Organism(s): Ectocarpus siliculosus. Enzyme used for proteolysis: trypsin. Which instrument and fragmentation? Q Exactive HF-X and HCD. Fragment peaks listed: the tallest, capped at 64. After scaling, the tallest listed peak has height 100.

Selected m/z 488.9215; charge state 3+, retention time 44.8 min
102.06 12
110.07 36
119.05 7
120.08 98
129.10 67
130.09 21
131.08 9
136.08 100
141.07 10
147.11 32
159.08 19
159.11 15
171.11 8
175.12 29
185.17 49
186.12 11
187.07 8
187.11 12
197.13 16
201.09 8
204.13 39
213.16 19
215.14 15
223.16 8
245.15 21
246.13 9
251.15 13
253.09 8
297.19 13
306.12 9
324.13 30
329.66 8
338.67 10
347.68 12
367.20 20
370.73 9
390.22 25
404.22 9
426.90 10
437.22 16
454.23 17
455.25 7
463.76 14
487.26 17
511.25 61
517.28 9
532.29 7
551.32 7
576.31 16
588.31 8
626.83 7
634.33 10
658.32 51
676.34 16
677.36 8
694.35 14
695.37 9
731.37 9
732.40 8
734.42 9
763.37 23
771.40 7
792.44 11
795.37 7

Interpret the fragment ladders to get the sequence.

The precursor at m/z 488.9215, charge 3+, has a neutral mass of 1463.743 Da.

Beginning at water plus a proton (19.018), read the y ions from the C-terminus:
y1 147.11: +128.09 = K
y2 204.13: +57.02 = G
y3 367.20: +163.07 = Y
y4 454.23: +87.03 = S
y5 511.25: +57.02 = G
y6 658.32: +147.07 = F
y7 771.40: +113.08 = L/I
From the final y ion to the whole peptide (MH+): 693.35 = residues not identified by this step

b series (read from the N-terminus; start 1.007, a proton):
b? 187.07: +186.06 = perhaps W, or A + D, or E + G (order unknown)
b? 324.13: +137.06 = H
b? 437.22: +113.09 = L/I
b? 694.35: +257.13 = perhaps A + W, or E + K, or R + T (order unknown)

Together the steps give (186.06 Da)HL(257.13 Da)LFGSYGK, with each open stretch written as its mass. L = Leu or Ile.

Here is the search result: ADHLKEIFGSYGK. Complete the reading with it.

186.06: AD, 186.064 by calculation
257.13: KE, 257.138 by calculation
Calculated mass 1463.741 Da; observed 1463.743 Da.

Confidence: 0.99
Ion assignments:
102.06 E immonium
110.07 H immonium
120.08 F immonium
129.10 y1-H2O
130.09 y1-NH3
136.08 Y immonium
147.11 y1
159.08 a2
186.12 y2-H2O
187.07 b2
187.11 y2-NH3
204.13 y2
223.16 int. HL-CO
251.15 int. HL
253.09 int. DH
306.12 b3-H2O
324.13 b3
329.66 y6++
338.67 b6-H2O++
347.68 b6++
367.20 y3
404.22 b7++
426.90 y11+++
437.22 b4
454.23 y4
511.25 y5
658.32 y6
676.34 b6-H2O
694.35 b6
771.40 y7